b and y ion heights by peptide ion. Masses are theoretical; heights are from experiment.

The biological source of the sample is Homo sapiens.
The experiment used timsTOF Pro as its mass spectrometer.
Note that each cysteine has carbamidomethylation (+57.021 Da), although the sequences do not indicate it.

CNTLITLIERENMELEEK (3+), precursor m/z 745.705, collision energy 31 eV
275.081	68	b2
376.129	50	b3
489.213	30	b4
511.229	35	y8^2+
518.282	55	y4
589.280	23	y9^2+
602.297	14	b5
647.325	42	y5
653.801	47	y10^2+
703.344	19	b6
710.343	12	y11^2+
778.365	38	y6
816.428	22	b7
817.409	25	y13^2+
873.951	100	y14^2+
892.408	27	y7
930.493	34	y15^2+
981.017	55	y16^2+
1021.451	22	y8
1038.038	35	y17^2+

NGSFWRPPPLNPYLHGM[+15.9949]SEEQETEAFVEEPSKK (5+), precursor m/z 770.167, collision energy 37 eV
275.208	40	y2
362.240	55	y3
406.172	37	b4
408.727	56	y7^2+
423.206	46	b7^2+
459.293	100	y4
471.733	75	b8^2+
482.261	35	y8^2+
517.779	34	y9^2+
520.259	75	b9^2+
582.301	48	y10^2+
588.335	55	y5
632.825	54	y11^2+
633.823	18	b11^2+
717.378	40	y6
748.353	19	b6
761.375	44	y13^2+
816.446	37	y7
845.405	22	b7
917.463	20	b16^2+
963.515	68	y8
990.981	61	b17^2+
1034.552	28	y9
1035.962	11	y18^2+
1104.492	13	y19^2+
1152.595	11	b10
1163.539	54	b20^2+
1163.594	30	y10
1266.638	28	b11
1292.090	36	b22^2+
1393.685	27	y12

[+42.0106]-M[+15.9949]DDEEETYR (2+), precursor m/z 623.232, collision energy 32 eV
338.182	60	y2
420.107	68	b3
439.230	74	y3
549.150	33	b4
568.273	51	y4
697.315	63	y5
826.358	46	y6
941.385	45	y7
1056.412	100	y8

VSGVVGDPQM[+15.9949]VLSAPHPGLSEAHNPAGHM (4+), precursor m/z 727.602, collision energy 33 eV
244.129	43	b3
287.117	41	y2
343.198	38	b4
344.139	14	y3
382.169	45	y7^2+
442.266	57	b5
482.209	22	y9^2+
512.229	66	y5
614.314	41	b7
626.271	48	y6
659.304	60	y13^2+
727.833	27	y14^2+
763.330	32	y7
776.360	62	y15^2+
811.878	41	y16^2+
834.368	34	y8
839.426	37	b9
855.394	100	y17^2+
911.936	43	y18^2+
961.471	24	y19^2+
963.410	54	y9
1034.988	32	y20^2+
1085.530	38	b11
1147.544	29	y22^2+
1163.526	15	y11
1233.568	5	y24^2+
1282.632	24	b26^2+
1317.600	13	y13

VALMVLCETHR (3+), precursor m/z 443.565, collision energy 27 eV
408.195	65	y6^2+
413.226	55	y3
415.237	58	b4
523.250	62	y8^2+
542.268	58	y4
702.299	100	y5
815.383	51	y6
914.451	99	y7
916.463	36	b8
1045.492	38	y8

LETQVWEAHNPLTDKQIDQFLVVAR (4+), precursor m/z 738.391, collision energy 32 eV
243.134	12	b2
246.156	6	y2
344.182	57	b3
345.224	57	y3
444.293	7	y4
472.240	74	b4
557.377	87	y5
571.309	47	b5
658.888	100	y11^2+
704.445	49	y6
716.401	51	y12^2+
757.388	28	b6
766.925	17	y13^2+
832.504	25	y7
871.994	45	y15^2+
886.430	54	b7
929.015	93	y16^2+
947.531	39	y8
997.545	49	y17^2+
1060.615	71	y9
1124.056	33	b19^2+
1188.674	26	y10
1197.590	33	b20^2+
1240.158	38	y21^2+
1316.769	25	y11

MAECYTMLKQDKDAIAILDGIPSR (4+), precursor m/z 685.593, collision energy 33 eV
359.204	99	y3
472.288	76	y4
492.158	76	b4
529.309	80	y5
644.336	93	y6
757.420	100	y7
843.370	52	b14^2+
870.486	63	y16^2+
870.504	63	y8
935.431	56	b16^2+

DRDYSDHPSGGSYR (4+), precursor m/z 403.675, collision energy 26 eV
338.182	55	y2
387.162	45	b3
425.214	35	y3
445.175	100	b7^2+
482.236	46	y4
493.702	39	b8^2+
539.257	49	y5
550.226	36	b4
594.239	44	b11^2+
626.289	28	y6
637.258	38	b5
723.342	50	y7
752.285	37	b6
889.344	28	b7

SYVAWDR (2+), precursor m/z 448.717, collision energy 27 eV
251.103	2	b2
350.171	39	b3
476.225	31	y3
547.262	78	y4
646.331	100	y5
809.394	16	y6

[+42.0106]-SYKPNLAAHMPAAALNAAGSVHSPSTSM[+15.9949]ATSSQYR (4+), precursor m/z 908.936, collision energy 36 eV
293.113	24	b2
371.180	12	y6^2+
408.716	46	b7^2+
512.764	74	b9^2+
553.273	17	y4
578.284	100	b10^2+
632.304	19	b5
640.305	37	y5
697.848	38	b13^2+
733.366	37	b14^2+
741.353	28	y6
778.344	16	y14^2+
789.909	24	b15^2+
812.390	21	y7
816.425	18	b7
887.462	31	b8
899.905	22	y17^2+
970.942	23	y19^2+
1024.521	15	b9
1027.964	17	y20^2+
1084.505	15	y21^2+
1155.562	19	b10
1191.061	17	y24^2+
1239.588	30	y25^2+
1418.622	11	y13

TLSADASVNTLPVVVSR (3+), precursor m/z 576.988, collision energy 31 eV
215.139	20	b2
302.171	13	b3
361.219	2	y3
460.288	18	y4
488.235	10	b5
542.330	15	y10^2+
559.272	18	b6
559.356	17	y5
621.364	7	y12^2+
646.304	16	b7
656.409	100	y6
745.373	9	b8
769.493	4	y7
859.416	12	b9
984.584	13	y9
1241.721	4	y12

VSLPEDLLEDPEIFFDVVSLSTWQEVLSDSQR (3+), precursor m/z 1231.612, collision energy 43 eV
303.178	99	y2
505.237	64	y4
592.269	84	y5
641.314	91	b6
705.353	41	y6
754.398	100	b7
804.421	82	y7
867.482	60	b8
933.464	29	y8
996.525	60	b9